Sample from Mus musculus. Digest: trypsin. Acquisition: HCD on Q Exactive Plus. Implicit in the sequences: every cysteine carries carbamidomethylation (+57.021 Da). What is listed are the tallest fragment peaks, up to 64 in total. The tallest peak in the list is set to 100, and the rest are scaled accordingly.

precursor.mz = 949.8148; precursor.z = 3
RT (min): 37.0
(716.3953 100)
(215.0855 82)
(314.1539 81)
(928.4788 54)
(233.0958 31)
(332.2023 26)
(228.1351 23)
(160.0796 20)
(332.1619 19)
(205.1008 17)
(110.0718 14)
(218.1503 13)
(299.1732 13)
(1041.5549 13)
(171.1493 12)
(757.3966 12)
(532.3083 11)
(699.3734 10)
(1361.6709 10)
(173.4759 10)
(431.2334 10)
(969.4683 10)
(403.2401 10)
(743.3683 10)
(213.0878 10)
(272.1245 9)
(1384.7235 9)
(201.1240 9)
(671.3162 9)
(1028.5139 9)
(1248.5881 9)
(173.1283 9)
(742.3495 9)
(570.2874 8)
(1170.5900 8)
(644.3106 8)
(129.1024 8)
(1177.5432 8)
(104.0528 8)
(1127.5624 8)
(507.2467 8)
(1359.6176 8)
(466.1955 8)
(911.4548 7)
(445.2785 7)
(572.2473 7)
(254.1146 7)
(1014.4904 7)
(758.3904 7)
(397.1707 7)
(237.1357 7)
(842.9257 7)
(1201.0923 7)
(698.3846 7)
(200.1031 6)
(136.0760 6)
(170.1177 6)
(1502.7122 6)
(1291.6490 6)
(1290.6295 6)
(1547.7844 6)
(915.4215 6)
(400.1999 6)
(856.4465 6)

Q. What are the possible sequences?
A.
1. MTVVQAYVGDVHYK[hydroxyisobutyryl]EIPDPSSINAK (prob. 90%)

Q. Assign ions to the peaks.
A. y7 (716.40), b2-H2O (215.09), b3-H2O (314.15), y9 (928.48), b2 (233.10), int VQ (228.14), b3 (332.16), a2 (205.10), immonium H (110.07), y2 (218.15), int VQA (299.17), y10 (1041.55), y5 (532.31), y7-NH3 (699.37), b4 (431.23), y17-H2O 2+ (969.47), a4 (403.24), int PD (213.09), int VGD (272.12), y12 (1384.72), y2-NH3 (201.12), int PSSINA (570.29), y11 (1170.59), y1-H2O (129.10), immonium M (104.05), int YK[hydroxyisobutyryl]E (507.25), y9-NH3 (911.45), y4 (445.28), int PDPS (397.17), int VH (237.14), y14 2+ (842.93), y7-H2O (698.38), int QA (200.10), immonium Y (136.08), y13 (1547.78), int VHY (400.20)

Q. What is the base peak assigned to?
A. At m/z 716.3953: y7, corresponding to the last 7 residues (PSSINAK), charge 1+.